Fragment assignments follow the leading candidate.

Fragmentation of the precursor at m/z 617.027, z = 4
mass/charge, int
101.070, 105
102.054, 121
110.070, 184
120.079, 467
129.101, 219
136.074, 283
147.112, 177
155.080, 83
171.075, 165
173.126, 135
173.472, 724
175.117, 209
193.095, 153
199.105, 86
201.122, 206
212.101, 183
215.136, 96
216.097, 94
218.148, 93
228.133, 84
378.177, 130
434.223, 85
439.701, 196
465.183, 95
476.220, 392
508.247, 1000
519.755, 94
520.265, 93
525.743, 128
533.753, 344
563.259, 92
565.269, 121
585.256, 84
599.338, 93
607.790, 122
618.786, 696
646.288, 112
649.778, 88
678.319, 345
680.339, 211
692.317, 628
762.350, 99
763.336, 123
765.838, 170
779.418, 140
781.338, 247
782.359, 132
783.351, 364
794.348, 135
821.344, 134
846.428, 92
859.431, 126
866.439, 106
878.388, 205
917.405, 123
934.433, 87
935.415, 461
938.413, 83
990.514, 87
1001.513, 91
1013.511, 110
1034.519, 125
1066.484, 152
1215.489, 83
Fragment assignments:
H immonium	110.070
F immonium	120.079
Y immonium	136.074
internal GP	155.080
internal P[Oxidation]G	171.075
y1	175.117
internal PT	199.105
y3-NH3	378.177
y8 2+	439.701
b4	476.220
y4	508.247
b10 2+	533.753
b12 2+	618.786
b6	646.288
b13 2+	692.317
y7-H2O	763.336
b14 2+	765.838
y7	781.338
b7	783.351
b15 2+	794.348
y8	878.388
y9-H2O	917.405
y9	935.415
b10	1066.484
Candidates, best first: {"FRGDP[Oxidation]GHP[Oxidation]GLP[Oxidation]GFM[Oxidation]GPTGDP[Oxidation]GYR": "75%"}
Observed mass: 2464.079 Da

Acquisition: Species of origin: Labeo rohita. Protease used: trypsin. Spectra from Orbitrap Fusion, fragmentation method HCD.